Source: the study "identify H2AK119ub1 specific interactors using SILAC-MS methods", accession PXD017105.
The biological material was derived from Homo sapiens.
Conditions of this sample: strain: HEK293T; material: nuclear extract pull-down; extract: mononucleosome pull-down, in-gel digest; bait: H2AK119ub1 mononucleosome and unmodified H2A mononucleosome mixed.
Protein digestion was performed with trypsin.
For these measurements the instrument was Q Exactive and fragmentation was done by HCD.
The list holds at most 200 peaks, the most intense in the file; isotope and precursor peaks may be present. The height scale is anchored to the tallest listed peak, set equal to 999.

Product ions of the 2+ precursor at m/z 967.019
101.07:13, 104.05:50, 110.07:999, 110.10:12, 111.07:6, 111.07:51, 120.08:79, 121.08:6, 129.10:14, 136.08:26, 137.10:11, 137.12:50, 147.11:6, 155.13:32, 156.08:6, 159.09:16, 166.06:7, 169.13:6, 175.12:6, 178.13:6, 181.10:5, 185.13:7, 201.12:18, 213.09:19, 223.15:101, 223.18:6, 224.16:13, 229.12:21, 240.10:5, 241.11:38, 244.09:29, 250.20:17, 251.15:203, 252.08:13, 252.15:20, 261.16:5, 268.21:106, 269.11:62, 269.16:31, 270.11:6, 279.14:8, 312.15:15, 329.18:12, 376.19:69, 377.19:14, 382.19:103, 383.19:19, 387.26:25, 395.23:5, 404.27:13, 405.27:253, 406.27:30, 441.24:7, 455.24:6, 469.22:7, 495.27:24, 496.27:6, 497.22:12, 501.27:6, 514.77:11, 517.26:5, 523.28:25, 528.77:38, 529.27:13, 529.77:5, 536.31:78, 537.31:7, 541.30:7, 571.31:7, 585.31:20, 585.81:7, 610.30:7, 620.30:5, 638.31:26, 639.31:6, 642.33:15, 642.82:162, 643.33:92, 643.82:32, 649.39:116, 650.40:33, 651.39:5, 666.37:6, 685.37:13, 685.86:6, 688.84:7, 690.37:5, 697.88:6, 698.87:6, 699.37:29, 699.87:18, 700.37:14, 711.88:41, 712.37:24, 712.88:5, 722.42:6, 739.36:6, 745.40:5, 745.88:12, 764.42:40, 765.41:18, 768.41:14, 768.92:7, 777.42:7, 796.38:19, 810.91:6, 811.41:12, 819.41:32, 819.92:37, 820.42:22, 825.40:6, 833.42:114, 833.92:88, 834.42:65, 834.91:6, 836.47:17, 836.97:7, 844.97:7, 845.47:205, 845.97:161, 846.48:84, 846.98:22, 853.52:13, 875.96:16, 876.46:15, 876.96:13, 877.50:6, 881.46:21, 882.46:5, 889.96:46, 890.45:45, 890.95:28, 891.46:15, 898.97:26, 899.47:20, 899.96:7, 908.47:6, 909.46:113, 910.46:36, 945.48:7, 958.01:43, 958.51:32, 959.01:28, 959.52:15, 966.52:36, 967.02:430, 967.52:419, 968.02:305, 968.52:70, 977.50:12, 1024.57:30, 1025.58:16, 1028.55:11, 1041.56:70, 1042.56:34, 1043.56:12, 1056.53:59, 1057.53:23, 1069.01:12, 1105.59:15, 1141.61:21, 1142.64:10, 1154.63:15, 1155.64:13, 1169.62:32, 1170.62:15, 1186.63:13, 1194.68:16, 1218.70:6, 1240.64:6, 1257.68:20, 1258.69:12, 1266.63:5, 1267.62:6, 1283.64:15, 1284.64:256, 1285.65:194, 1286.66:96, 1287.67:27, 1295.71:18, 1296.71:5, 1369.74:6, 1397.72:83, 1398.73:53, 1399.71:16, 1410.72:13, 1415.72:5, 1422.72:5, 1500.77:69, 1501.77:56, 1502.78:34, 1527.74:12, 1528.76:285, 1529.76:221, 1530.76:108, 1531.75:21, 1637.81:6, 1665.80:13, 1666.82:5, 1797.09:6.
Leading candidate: AGDLR(+10.01)DTGIFLDLMHLK(+8.01)
Certainty: 99%
Chemical formula: C73[13C]12H139N17[15N]6O25S | Monoisotopic mass: 1932.0258 Da | Intensity explained: 85% | Cleavages seen: 13 of 16 | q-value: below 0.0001 | Taxon: Homo sapiens | Neutral mass: 1932.023 Da | Order taken from the database: A1-D3, L4-R5
Fragment ions:
155.13	y1
268.21	y2
405.27	y3
536.31	y4
649.39	y5
764.42	y6
877.50	y7
1024.57	y8
1194.68	y10
1295.71	y11
845.47	y14^2
244.09	b3
523.28	b5
638.31	b6
739.36	b7
796.38	b8
909.46	b9
455.24	b9^2
1056.53	b10
528.77	b10^2
1169.62	b11
585.31	b11^2
1284.64	b12
642.82	b12^2
1397.72	b13
699.37	b13^2
1528.76	b14
833.42	b15^2
889.96	b16^2
137.12	y1-H2O
250.20	y2-H2O
387.26	y3-H2O
836.47	y14-H2O^2
620.30	b6-H2O
1266.63	b12-H2O
1267.62	b12-NH3
690.37	b13-H2O^2
101.07	a2
881.46	a9
1141.61	a11
1500.77	a14
958.01	precursor-H2O^2
967.02	precursor^2
201.12	DL-CO internal
223.15	HL-CO internal
229.12	DL internal
241.11	MH-CO internal
251.15	HL internal
261.16	IF internal
269.11	MH internal
376.19	FLD internal
382.19	LMH internal
383.19	R(+10.01)DT internal
395.23	DLR(+10.01) internal
495.27	LMHL internal
496.27	LR(+10.01)DT internal
497.22	DLMH internal
104.05	imm(M)
110.07	imm(H)
120.08	imm(F)
111.07	imm(H)+i
121.08	imm(F)+i
224.16	HL-CO internal+i
252.15	HL internal+i
270.11	MH internal+i
377.19	FLD internal+i
406.27	y3+i
529.27	b10^2+i
529.77	b10^2+2i
537.31	y4+i
585.81	b11^2+i
639.31	b6+i
643.33	b12^2+i
643.82	b12^2+2i
650.40	y5+i
699.87	b13^2+i
700.37	b13^2+2i
833.92	b15^2+i
834.42	b15^2+2i
834.91	b15^2+3i
836.97	y14-H2O^2+i
845.97	y14^2+i
846.48	y14^2+2i
882.46	a9+i
910.46	b9+i
958.51	precursor-H2O^2+i
959.01	precursor-H2O^2+2i
959.52	precursor-H2O^2+3i
967.52	precursor^2+i
968.02	precursor^2+2i
968.52	precursor^2+3i
1025.58	y8+i
1057.53	b10+i
1170.62	b11+i
1285.65	b12+i
1286.66	b12+2i
1287.67	b12+3i
1296.71	y11+i
1398.73	b13+i
1501.77	a14+i
1502.78	a14+2i
1529.76	b14+i
1530.76	b14+2i